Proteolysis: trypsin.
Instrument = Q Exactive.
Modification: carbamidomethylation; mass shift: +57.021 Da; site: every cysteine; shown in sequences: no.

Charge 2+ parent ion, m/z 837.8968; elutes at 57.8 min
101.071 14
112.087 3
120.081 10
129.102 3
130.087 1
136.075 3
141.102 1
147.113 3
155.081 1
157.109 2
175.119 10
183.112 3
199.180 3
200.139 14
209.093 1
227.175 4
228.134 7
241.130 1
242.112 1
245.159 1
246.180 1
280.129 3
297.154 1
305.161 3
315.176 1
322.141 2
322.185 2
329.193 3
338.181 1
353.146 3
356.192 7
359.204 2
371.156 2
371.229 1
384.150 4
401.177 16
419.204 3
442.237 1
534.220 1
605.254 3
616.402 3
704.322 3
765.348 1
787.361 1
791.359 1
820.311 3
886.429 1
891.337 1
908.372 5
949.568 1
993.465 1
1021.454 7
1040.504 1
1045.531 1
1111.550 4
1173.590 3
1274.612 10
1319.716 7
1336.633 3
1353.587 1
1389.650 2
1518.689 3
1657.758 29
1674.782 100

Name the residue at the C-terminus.
Arginine (R).

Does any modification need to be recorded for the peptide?
None to report.

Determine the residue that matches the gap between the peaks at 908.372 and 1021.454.
Observed 113.082, residue mass 113.084, matched to leucine or isoleucine (L/I).

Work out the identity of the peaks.
- 1674.782: p
- 401.177: b(3)
- 120.081: immonium F
- 175.119: y(1)
- 1274.612: y(11)
- 1021.454: b(9)
- 908.372: b(8)
- 384.150: b(3)-NH3
- 1111.550: y(10)
- 305.161: y(2)-NH3
- 820.311: b(7)-NH3
- 419.204: y(3)-NH3
- 112.087: immonium R-NH3
- 1518.689: y(13)
- 136.075: immonium Y
- 322.141: internal-YAS
- 157.109: y(1)-H2O
- 1389.650: y(12)
- 322.185: y(2)
- 993.465: a(9)
- 1040.504: y(9)
- 891.337: b(8)-NH3

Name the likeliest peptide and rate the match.
REDYASDAIFANFR
Confidence: 99%

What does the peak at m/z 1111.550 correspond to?
Peak m/z 1111.550 -> y(10): the last 10 residues (ASDAIFANFR), charge 1+.

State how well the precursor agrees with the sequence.
Calculation gives m/z 837.8972, hence an error of -0.4 ppm.

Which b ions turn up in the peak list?
b3, b8 and b9.